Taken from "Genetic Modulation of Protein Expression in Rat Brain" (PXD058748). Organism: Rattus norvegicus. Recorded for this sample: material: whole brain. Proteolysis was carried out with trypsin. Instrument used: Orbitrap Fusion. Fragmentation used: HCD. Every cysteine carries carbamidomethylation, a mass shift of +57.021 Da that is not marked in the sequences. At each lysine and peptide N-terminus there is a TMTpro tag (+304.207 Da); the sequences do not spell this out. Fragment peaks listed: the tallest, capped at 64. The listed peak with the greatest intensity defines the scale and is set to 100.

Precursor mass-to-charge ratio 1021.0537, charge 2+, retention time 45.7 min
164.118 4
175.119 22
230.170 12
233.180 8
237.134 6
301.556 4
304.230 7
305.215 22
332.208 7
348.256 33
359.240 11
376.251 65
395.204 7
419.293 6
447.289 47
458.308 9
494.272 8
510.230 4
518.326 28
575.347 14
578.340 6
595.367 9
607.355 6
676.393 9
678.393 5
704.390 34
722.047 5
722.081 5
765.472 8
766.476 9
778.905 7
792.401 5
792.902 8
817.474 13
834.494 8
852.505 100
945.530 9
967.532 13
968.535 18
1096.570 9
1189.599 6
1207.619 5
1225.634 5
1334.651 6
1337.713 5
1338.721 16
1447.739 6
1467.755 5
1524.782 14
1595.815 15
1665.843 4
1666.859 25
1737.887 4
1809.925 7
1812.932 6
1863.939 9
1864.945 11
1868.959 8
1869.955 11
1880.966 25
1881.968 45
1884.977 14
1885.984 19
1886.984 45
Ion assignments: y1 +R (175.119); y3 +LA (359.240); y4 +V (458.308); y5 +H (595.367); y7 +GL (765.472); y8 +S (852.505); y9 +D (967.532); y10 +E (1096.570); y12 +LQ (1337.713); y16 (1665.843); b1 +A (376.251); b2 +A (447.289); b3 +A (518.326); b4 +G (575.347); b5 +E (704.390); b6 +L (817.474); b7 +Q (945.530); b9 +ED (1189.599); b13^2+ (792.401); y5-NH3 (578.340); y8-H2O (834.494); a1 (348.256); a2 (419.293); a5 (676.393); int. HV (237.134); int. SGLH (395.204); cleaved tag (305.215); b13^2+ M+1 (792.902)
Best hit: AAAGELQEDSGLHVLAR
Assignment confidence: almost certain
Other possibilities: -
Formula: C81[13C]7H146N24[15N]2O29
Monoisotopic mass: 2040.0925 Da
Explained intensity: 56%
Bond coverage: 14 of 16
Organism: Rattus norvegicus
Stretches of unproven order: G11-L12, L15-A16